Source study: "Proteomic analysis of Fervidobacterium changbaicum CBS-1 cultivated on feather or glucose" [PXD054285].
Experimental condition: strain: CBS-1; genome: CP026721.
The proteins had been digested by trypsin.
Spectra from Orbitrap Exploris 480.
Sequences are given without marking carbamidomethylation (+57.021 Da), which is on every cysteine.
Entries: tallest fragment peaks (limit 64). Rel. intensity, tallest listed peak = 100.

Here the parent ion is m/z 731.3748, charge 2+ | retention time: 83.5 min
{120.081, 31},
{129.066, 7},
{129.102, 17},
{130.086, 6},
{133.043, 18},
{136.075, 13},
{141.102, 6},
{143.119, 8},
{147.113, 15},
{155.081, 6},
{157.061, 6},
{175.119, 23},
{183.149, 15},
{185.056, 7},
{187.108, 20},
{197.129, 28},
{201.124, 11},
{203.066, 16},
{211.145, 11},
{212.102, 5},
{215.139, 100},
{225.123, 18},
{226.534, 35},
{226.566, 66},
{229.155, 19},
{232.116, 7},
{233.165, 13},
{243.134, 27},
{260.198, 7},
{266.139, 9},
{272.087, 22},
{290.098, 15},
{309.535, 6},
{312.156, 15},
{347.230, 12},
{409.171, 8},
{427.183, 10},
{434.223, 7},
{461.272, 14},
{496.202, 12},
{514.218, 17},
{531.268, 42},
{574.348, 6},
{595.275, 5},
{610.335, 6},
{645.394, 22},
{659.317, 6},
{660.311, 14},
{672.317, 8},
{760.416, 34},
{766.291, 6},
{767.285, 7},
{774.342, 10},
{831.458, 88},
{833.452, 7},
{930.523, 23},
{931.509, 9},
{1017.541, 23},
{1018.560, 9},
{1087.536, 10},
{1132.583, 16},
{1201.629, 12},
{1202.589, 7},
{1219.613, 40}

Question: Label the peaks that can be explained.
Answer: a2 215.139, y8 831.458, y12 1219.613, y7 760.416, b2 243.134, y9 930.523, y6 645.394, internal SDS-H2O 272.087, internal SV 187.108, b2-H2O 225.123, y1-H2O 129.102, b5-H2O 514.218, y11 1132.583, internal SD 203.066, internal SDS 290.098, y1 147.113, b3-H2O 312.156, y4 461.272, y3 347.230, internal LS 201.124, b4-H2O 427.183, internal SD-H2O 185.056, y2 260.198, y12-NH3 1202.589, y1-NH3 130.086, y5 574.348

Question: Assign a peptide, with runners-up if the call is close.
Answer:
- ELSDSVADALNSIK (confident)

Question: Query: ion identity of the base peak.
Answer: The peak at m/z 215.139 is a2: the first 2 residues (EL), charge 1+, minus CO.

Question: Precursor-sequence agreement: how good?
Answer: With a calculated m/z of 731.3752, the error comes to -0.6 ppm.